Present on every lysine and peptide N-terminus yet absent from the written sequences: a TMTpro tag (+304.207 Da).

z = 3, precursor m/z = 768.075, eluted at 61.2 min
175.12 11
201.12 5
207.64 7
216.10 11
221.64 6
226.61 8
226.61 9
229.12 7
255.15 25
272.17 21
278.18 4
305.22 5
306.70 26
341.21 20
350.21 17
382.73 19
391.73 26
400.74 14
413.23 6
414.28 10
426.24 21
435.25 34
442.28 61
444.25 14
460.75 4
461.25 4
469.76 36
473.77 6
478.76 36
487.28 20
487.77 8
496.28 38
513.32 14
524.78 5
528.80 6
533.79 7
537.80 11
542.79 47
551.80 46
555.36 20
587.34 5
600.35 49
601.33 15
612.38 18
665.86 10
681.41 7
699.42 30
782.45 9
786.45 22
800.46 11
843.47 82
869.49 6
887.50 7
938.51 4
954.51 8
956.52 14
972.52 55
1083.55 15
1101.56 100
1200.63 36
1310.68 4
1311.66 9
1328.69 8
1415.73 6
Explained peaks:
m/z 175.12: y1
m/z 272.17: y2
m/z 513.32: y5
m/z 600.35: y6
m/z 786.45: y8
m/z 843.47: y9
m/z 972.52: y10
m/z 1101.56: y11
m/z 1200.63: y12
m/z 1328.69: y13
m/z 1415.73: y14
m/z 442.28: b1
m/z 221.64: b1^2
m/z 555.36: b2
m/z 278.18: b2^2
m/z 612.38: b3
m/z 306.70: b3^2
m/z 699.42: b4
m/z 350.21: b4^2
m/z 800.46: b5
m/z 400.74: b5^2
m/z 887.50: b6
m/z 444.25: b6^2
m/z 487.77: b7^2
m/z 551.80: b8^2
m/z 601.33: b9^2
m/z 665.86: b10^2
m/z 255.15: y2-17
m/z 413.23: y9-18^2
m/z 954.51: y10-18
m/z 1083.55: y11-18
m/z 1310.68: y13-18
m/z 1311.66: y13-17
m/z 681.41: b4-18
m/z 341.21: b4-18^2
m/z 782.45: b5-18
m/z 391.73: b5-18^2
m/z 869.49: b6-18
m/z 435.25: b6-18^2
m/z 956.52: b7-18
m/z 478.76: b7-18^2
m/z 542.79: b8-18^2
m/z 414.28: a1
m/z 201.12: int(VE-28)
m/z 216.10: int(SQ)
m/z 229.12: int(VE)
m/z 305.22: whole tag
Best hit: HLGSTSSQVEEGSVSAGLPR
ID confidence: high, 98%
Not ruled out: n/a
Modified residues: only the fixed ones
Molecular formula: C90[13C]7H161N27[15N]2O35
Calculated mass: 2301.1885 Da
Share of listed intensity explained: 83%
Bond coverage: 16 of 19
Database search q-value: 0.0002
Taxon: Mus musculus
Precursor neutral mass: 2301.203 Da

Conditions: Species: Mus musculus. Protein digestion was performed with trypsin. Spectra were recorded on Orbitrap Exploris 480 using HCD fragmentation.